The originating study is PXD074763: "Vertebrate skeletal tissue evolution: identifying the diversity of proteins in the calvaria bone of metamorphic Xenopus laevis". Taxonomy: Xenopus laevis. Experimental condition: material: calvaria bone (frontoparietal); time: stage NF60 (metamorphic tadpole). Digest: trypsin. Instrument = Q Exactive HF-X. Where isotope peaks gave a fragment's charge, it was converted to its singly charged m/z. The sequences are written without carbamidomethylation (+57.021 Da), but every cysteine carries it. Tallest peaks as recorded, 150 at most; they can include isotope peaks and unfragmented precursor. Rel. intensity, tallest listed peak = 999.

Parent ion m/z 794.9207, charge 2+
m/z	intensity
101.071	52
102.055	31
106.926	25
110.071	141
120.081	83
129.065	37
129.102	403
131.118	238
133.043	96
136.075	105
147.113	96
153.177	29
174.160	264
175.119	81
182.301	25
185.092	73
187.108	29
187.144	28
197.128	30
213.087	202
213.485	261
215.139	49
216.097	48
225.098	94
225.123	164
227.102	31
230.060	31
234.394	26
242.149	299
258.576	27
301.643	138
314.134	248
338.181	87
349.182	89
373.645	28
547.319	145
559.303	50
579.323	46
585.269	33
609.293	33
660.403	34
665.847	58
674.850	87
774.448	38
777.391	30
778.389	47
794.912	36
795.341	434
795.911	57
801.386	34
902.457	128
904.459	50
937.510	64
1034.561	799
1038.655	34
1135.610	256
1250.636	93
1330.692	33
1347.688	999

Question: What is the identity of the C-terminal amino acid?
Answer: Arginine, symbol R.

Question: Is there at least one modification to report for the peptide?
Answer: Negative.

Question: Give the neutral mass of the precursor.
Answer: 1587.827 Da [(m/z − 1.00728) × 2].

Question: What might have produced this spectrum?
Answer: LQPDTPYNIVVSSR, probability 99%

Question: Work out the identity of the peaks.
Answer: y12 at 1347.688 | y9 at 1034.561 | b2 at 242.149 | y10 at 1135.610 | internal-PDT at 314.134 | internal-PD at 213.087 | b2-NH3 at 225.123 | y5 at 547.319 | immonium Y at 136.075 | y11 at 1250.636 | y3 at 349.182 | y1 at 175.119 | internal-PD-CO at 185.092 | y8 at 937.510 | immonium Q at 101.071 | y10-H2O++ at 559.303 | y7 at 774.448 | y6 at 660.403 | internal-VS at 187.108

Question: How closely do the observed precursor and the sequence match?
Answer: With a calculated m/z of 794.9201, the error comes to +0.7 ppm.